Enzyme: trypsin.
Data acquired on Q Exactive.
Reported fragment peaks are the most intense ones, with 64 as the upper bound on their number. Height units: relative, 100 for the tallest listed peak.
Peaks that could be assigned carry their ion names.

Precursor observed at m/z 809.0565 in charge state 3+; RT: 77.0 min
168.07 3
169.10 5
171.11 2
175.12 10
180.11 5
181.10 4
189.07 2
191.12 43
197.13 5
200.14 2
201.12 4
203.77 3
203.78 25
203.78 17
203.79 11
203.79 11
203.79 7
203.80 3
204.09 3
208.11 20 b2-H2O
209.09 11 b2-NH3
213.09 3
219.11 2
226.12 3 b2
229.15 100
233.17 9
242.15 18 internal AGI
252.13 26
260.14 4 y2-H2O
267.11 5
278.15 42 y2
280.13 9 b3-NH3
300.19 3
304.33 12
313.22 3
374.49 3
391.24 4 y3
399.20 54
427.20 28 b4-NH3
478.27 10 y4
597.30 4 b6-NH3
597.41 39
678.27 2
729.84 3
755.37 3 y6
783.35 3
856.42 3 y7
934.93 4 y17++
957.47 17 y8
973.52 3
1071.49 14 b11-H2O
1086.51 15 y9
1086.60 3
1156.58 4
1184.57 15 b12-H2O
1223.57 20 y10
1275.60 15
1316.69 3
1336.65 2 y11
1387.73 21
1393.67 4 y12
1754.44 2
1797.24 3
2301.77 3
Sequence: QPAFLGMESAGIHETTYNSIMK (very high)
Precursor mass error: +0.9 ppm
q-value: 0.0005
Observed mass: 2424.148 Da